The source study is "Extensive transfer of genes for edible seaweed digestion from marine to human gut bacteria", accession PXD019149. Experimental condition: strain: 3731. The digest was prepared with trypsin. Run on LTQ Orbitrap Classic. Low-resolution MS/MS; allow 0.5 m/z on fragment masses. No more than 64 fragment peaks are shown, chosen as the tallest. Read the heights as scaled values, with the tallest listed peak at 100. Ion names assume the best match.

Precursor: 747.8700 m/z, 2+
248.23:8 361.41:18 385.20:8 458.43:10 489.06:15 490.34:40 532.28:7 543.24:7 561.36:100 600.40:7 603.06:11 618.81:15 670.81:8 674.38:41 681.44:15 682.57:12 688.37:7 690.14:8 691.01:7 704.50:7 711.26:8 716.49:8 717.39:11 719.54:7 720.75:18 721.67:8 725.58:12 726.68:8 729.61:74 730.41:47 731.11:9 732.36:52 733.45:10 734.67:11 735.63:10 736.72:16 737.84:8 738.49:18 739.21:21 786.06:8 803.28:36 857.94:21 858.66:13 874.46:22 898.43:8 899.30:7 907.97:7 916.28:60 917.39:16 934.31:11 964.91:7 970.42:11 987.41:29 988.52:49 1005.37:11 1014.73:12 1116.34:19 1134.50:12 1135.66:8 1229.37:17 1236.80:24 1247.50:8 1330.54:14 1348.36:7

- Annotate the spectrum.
  561.36 y5
732.36 b6-H2O
988.52 y9
674.38 y6
490.34 y4
803.28 b7-H2O
987.41 b9-H2O
1236.80 y11
874.46 y8
739.21 p-H2O++
361.41 y3
489.06 b4-H2O
618.81 y11++
1330.54 b12-H2O
1134.50 b10
934.31 b8
1005.37 b9
733.45 b6-H2O M+1
248.23 y2
1247.50 b11
543.24 y5-H2O

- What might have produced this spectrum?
  EETFNEAIAEITK
Confidence: very strong, 99%

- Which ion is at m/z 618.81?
  The signal at m/z 618.81 corresponds to y11++, namely the last 11 residues (TFNEAIAEITK), charge 2+.